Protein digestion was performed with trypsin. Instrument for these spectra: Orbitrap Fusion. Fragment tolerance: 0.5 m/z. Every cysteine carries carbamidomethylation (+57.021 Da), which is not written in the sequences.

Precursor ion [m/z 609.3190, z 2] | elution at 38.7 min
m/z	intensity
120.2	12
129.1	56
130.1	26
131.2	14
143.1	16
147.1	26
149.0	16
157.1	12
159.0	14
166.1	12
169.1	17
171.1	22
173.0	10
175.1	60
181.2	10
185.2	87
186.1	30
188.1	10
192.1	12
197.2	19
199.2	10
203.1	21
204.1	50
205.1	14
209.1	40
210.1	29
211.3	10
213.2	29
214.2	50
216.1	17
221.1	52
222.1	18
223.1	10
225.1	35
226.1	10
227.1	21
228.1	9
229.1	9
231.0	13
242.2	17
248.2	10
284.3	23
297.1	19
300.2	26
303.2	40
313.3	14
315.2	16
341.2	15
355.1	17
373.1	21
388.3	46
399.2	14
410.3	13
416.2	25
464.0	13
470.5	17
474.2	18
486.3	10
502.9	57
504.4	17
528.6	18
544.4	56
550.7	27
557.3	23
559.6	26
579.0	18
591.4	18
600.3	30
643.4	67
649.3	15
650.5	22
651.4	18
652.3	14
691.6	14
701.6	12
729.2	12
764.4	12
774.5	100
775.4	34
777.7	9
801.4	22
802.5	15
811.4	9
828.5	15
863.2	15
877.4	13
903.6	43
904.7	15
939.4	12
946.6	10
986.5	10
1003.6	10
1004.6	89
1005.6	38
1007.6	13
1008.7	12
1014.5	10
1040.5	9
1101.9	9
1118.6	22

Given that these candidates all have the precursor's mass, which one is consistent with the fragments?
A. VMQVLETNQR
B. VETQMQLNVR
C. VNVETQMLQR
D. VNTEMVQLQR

Which one? D, VNTEMVQLQR. The counts of b and y ions that match are 6 for A, 6 for B, 11 for C and 14 for D.

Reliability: 99%
Assignments: 175.1 is y1; 303.2 is y2; 544.4 is y4; 643.4 is y5; 774.5 is y6; 903.6 is y7; 1004.6 is y8; 502.9 is y8^2; 1118.6 is y9; 214.2 is b2; 315.2 is b3; 157.1 is y1-H2O; 197.2 is b2-NH3; 297.1 is b3-H2O; 557.3 is b5-H2O; 416.2 is y3 or a4; 600.3 is precursor-H2O^2; 775.4 is y6+i; 904.7 is y7+i; 1005.6 is y8+i